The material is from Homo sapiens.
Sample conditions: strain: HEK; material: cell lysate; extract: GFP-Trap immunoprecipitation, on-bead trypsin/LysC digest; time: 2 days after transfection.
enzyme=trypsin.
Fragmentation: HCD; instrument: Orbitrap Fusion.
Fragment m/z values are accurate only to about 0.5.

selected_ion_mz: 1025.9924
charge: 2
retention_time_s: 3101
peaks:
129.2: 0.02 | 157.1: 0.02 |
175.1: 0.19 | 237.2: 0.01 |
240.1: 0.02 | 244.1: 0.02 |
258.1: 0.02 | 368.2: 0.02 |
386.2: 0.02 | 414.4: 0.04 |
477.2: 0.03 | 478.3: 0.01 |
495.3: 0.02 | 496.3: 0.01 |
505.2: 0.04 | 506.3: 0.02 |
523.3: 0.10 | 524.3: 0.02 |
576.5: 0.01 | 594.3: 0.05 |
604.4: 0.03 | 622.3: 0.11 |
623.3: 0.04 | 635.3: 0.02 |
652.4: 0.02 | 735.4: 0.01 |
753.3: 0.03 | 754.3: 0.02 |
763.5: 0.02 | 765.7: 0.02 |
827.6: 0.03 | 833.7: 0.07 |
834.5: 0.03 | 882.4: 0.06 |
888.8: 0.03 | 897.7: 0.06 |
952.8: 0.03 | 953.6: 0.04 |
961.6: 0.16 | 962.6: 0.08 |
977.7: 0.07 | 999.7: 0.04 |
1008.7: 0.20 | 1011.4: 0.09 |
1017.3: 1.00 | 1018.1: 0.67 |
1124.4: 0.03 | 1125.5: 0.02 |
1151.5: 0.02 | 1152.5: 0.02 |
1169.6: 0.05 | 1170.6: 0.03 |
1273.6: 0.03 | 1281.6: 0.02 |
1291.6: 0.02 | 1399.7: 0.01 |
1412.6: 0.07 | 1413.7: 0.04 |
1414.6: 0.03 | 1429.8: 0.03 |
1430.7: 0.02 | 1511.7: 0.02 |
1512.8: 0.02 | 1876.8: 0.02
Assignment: EQQHVMEELFQSSFRR, probability 99%
Molecular formula: C88H135N27O28S; Monoisotopic mass: 2049.9691 Da; Error: +0.6 ppm; Matched intensity: 62%; Backbone bonds with an ion: 12 of 15; From protein: DNA-dependent protein kinase catalytic subunit (PRKDC, P78527); Position in protein: 1769-1784; Taxon: Homo sapiens; Order not fixed by the main ion series: F10-Q11, F14-R15
Explained peaks: 157.1 y(1)-H2O+; 175.1 y(1)+; 240.1 b(2)-H2O+; 258.1 b(2)+; 368.2 b(3)-H2O+; 386.2 b(3)+; 478.3 y(3)+; 505.2 b(4)-H2O+; 523.3 b(4)+; 524.3 b(4)+ isotope; 594.3 a(5)+; 604.4 b(5)-H2O+; 622.3 b(5)+; 623.3 b(5)+ isotope; 635.3 y(5)-NH3+; 652.4 y(5)+; 735.4 b(6)-H2O+; 753.3 b(6)+; 754.3 b(6)+ isotope; 763.5 y(6)-NH3+; 882.4 b(7)+; 897.7 y(14)++; 961.6 y(15)++; 1011.4 b(8)+; 1017.3 precursor-H2O++; 1124.4 b(9)+; 1125.5 b(9)+ isotope; 1152.5 y(9)-NH3+; 1169.6 y(9)+; 1170.6 y(9)+ isotope; 1281.6 y(10)-NH3+; 1399.7 b(11)+; 1412.6 y(11)-NH3+; 1413.7 y(11)-NH3+ isotope; 1429.8 y(11)+; 1430.7 y(11)+ isotope; 1511.7 y(12)-NH3+; 1512.8 y(12)-NH3+ isotope; 1876.8 b(15)+